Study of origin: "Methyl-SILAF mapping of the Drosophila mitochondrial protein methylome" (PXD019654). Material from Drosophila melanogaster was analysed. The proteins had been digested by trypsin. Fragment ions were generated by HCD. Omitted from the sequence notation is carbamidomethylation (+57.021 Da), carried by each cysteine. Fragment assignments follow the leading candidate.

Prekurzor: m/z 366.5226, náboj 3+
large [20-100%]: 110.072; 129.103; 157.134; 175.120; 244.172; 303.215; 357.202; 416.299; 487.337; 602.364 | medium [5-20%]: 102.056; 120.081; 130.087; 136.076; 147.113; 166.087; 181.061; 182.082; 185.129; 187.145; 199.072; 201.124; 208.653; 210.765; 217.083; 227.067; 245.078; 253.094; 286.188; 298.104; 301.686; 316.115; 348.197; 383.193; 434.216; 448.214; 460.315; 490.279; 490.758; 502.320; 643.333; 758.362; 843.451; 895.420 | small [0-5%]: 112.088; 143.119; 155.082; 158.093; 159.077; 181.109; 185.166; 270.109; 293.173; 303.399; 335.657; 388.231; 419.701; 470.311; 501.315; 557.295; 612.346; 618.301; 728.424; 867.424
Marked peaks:
253.094 → b2 +HD
335.657 → b5++ +FNR
419.701 → b7++ +PA
895.420 → b8 +G
448.214 → b8++
185.129 → y2-H2O
867.424 → a8
110.072 → Imm-H
112.088 → Imm-R-NH3
120.081 → Imm-F
Sequence: HDFNRPAGIA
Assignment confidence: 0.40
Other contenders: another sequence or form (0.60)
Precursor neutral mass: 1096.546 Da